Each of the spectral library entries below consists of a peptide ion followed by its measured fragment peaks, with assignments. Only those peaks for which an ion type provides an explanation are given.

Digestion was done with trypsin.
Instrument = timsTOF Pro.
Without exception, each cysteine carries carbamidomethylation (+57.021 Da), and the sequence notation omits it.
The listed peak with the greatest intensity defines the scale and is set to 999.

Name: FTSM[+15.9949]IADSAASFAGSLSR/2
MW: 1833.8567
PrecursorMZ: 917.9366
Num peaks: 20
465.174 372 b4-H2O
483.188 521 b4
519.285 586 y5
568.277 233 a5
590.323 671 y6
596.273 262 b5
603.307 138 b6-CH4SO
667.308 365 b6
750.362 348 y15^2+
784.868 147 y16-H2O^2+
824.421 681 y8
869.365 234 b8
895.465 977 y9
940.400 145 b9
966.496 497 y10
1011.444 156 b10
1150.556 142 y12-H2O
1239.597 999 y13
1568.722 438 y16-H2O
1687.796 213 y17
Certainty: 99%

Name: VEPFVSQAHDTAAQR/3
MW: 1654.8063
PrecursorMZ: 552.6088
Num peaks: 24
217.131 100 internal PF-CO
245.128 119 internal PF
344.196 101 internal PFV
386.205 49 internal VSQA
435.215 129 y8^2+
476.569 231 y13^3+
534.245 34 y10-NH3^2+
542.757 504 y10^2+
546.297 441 y5
597.279 37 b11-H2O^2+
630.322 62 internal PFVSQA
643.315 58 y6-H2O
644.297 86 y6-NH3
661.327 463 y6
665.828 355 y12^2+
714.354 278 y13^2+
798.385 921 y7
869.423 444 y8
980.449 240 y9-NH3
997.483 465 y9
1084.504 411 y10
1183.583 999 y11
1427.700 730 y13
1428.704 743 y13 13C
Certainty: 99%